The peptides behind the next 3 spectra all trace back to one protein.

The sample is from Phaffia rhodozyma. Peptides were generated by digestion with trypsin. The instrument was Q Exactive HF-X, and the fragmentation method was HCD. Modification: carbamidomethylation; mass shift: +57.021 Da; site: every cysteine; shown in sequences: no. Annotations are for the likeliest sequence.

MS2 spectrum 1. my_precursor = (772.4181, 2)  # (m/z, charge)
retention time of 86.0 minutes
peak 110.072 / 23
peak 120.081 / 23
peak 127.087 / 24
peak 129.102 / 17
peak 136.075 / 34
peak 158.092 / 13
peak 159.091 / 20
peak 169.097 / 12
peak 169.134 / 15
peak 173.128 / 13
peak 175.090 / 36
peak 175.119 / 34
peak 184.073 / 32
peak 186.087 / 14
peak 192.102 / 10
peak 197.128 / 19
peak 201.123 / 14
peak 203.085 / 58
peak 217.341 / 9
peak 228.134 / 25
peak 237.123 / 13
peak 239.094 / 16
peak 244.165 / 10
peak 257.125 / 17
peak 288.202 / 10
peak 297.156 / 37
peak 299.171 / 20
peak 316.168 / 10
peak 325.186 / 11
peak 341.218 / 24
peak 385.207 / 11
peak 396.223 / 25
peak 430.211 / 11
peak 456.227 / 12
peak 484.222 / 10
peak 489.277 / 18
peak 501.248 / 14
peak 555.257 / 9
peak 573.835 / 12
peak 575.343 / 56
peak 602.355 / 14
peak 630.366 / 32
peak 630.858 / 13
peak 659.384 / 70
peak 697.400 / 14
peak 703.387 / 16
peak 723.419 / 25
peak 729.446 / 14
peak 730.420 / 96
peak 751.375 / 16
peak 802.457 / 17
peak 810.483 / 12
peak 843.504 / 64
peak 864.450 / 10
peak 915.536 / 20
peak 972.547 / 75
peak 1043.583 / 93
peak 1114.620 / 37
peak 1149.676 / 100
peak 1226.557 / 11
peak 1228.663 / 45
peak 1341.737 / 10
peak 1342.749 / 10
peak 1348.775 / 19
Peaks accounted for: 175.12 [y1 +R], 288.20 [y2 +L], 489.28 [y4 +NS], 659.38 [y6 +GL], 730.42 [y7 +A], 843.50 [y8 +I], 972.55 [y9 +E], 1043.58 [y10 +A], 1114.62 [y11 +A], 1228.66 [y12 +N], 1341.74 [y13 +L], 203.09 [b2 +AM], 316.17 [b3 +L], 430.21 [b4 +N], 501.25 [b5 +A], 158.09 [y1-NH3], 484.22 [b5-NH3], 555.26 [b6-NH3], 175.09 [a2], 173.13 [internal-SL-CO], 186.09 [internal-NA], 201.12 [internal-SL], 228.13 [internal-LN], 257.13 [internal-NAA], 299.17 [internal-LNA], 385.21 [internal-AAEI], 1342.75 [y13 M+1]
Suggested sequence: AMLNAAEIAGLNSLR
Estimated confidence: 99%

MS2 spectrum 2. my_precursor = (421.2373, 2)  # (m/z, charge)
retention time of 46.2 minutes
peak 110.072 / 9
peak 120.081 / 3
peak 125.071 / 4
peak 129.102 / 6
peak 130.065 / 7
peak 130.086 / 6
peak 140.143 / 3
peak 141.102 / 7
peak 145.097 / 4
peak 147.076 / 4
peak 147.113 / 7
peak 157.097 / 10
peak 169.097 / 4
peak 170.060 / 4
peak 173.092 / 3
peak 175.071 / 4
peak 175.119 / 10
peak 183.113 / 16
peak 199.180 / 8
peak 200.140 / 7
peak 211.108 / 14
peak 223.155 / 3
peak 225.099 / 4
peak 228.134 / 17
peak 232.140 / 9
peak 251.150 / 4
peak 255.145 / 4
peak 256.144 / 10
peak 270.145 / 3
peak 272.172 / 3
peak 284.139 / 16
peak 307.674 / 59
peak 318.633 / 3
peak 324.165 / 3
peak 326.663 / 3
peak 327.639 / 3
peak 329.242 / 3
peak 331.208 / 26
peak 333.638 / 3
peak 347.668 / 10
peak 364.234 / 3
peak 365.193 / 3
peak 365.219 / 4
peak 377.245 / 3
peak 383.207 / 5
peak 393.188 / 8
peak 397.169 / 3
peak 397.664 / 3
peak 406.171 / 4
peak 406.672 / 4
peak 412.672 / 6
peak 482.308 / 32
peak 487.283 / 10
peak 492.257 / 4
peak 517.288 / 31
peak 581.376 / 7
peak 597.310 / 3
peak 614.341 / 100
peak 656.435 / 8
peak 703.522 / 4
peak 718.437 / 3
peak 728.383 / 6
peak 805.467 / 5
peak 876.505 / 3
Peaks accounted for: 175.12 [y1 +R], 232.14 [y2 +G], 331.21 [y3 +V], 517.29 [y4 +W], 614.34 [y5 +P], 307.67 [y5++], 728.38 [y6 +N], 228.13 [b2 +IN], 597.31 [y5-NH3], 211.11 [b2-NH3], 200.14 [a2], 129.10 [internal-VG-CO], 157.10 [internal-VG], 256.14 [internal-PW-CO], 284.14 [internal-PW], 383.21 [internal-PWV]
Suggested sequence: INPWVGR
Estimated confidence: 99%
Probably mixed in: SSIPASHVPLPR (3+, m/z 420.91): 175.07 [b2], 272.17 [y2], 482.31 [y4], 581.38 [y5], 718.44 [y6], 805.47 [y7], 876.51 [y8]

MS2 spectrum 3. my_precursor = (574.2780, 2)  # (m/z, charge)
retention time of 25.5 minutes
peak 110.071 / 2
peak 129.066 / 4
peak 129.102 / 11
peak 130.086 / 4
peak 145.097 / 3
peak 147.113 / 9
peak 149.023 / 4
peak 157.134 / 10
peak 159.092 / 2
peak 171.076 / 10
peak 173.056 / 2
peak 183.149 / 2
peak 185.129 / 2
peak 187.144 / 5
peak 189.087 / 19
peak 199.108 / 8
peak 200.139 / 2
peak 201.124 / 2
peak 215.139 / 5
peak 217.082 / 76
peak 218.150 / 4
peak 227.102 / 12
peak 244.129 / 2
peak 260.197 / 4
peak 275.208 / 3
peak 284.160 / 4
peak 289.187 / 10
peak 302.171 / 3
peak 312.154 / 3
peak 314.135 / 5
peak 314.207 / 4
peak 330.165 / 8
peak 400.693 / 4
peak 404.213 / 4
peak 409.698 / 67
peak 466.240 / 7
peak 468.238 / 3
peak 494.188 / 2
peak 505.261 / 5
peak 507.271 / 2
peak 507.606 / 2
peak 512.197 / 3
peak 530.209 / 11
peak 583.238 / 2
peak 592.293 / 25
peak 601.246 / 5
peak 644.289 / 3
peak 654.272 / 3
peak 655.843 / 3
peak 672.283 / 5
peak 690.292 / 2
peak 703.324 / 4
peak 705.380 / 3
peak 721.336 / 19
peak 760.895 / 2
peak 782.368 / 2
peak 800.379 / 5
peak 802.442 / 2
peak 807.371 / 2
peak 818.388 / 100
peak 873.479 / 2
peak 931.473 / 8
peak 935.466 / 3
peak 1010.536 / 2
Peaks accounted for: 147.11 [y1 +K], 218.15 [y2 +A], 289.19 [y3 +A], 404.21 [y4 +D], 505.26 [y5 +T], 592.29 [y6 +S], 721.34 [y7 +E], 818.39 [y8 +P], 409.70 [y8++], 931.47 [y9 +L], 466.24 [y9++], 217.08 [b2 +TD], 330.17 [b3 +L], 129.10 [y1-H2O], 130.09 [y1-NH3], 200.14 [y2-H2O], 201.12 [y2-NH3], 244.13 [y5-H2O++], 703.32 [y7-H2O], 800.38 [y8-H2O], 400.69 [y8-H2O++], 312.15 [b3-H2O], 189.09 [a2], 302.17 [a3], 199.11 [internal-PE-CO], 227.10 [internal-PE], 314.14 [internal-PES], 530.21 [internal-PESTD], 601.25 [internal-PESTDA]
Suggested sequence: TDLPESTDAAK
Estimated confidence: 99%

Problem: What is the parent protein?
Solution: Heat shock protein (A0A0F7SR66).

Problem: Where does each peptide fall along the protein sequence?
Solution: AMLNAAEIAGLNSLR (156-170), TDLPESTDAAK (187-197), INPWVGR (461-467).

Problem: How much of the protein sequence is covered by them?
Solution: 33 of 789 residues; coverage 4%.